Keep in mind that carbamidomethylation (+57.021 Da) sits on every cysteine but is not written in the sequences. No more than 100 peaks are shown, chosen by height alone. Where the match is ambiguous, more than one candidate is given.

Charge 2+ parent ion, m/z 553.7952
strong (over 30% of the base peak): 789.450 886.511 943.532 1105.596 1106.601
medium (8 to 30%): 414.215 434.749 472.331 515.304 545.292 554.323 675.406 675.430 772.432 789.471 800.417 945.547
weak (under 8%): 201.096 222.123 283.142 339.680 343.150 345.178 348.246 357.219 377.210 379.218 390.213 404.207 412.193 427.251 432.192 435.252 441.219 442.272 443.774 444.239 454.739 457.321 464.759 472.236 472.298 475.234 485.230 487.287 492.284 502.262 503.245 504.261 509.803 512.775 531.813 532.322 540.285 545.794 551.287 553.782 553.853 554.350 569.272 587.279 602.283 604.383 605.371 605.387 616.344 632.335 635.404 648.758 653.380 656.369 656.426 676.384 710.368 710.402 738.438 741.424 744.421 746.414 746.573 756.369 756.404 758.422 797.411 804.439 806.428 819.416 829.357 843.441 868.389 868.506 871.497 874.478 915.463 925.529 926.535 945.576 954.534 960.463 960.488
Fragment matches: 604.383: y5 | 675.406: y6 | 789.450: y7 | 886.511: y8 | 943.532: y9 | 432.192: b4 | 960.488: b9 | 457.321: y4-H2O | 772.432: y7-NH3 | 868.506: y8-H2O | 434.749: y8-H2O++ | 925.529: y9-H2O | 472.236: b9-NH3++ | 545.292: precursor-NH3++ | 1106.601: precursor | 283.142: int PNA | 442.272: int AEKI | 540.285: int PNAEK | 435.252: y8-H2O++ 13C | 545.794: precursor-NH3++ 13C | 926.535: y9-H2O 13C
First choice: YGPNAEKISK, probability 0.99
Molecular formula: C49H79N13O16
Calculated mass: 1105.5768 Da
Bond coverage: 6 of 9
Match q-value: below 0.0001
Protein: Serine/arginine-rich splicing factor SC35 (SC35, Q9FMG4)
Measured neutral mass: 1105.576 Da
Residues the ladder does not order: E6-S9

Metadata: Species: Arabidopsis thaliana. Sample conditions: material: seedlings; time: 10 days; extract: anti-GFP immunoprecipitation. Proteins were subjected to digestion with trypsin. Data were collected with CID fragmentation on timsTOF Pro.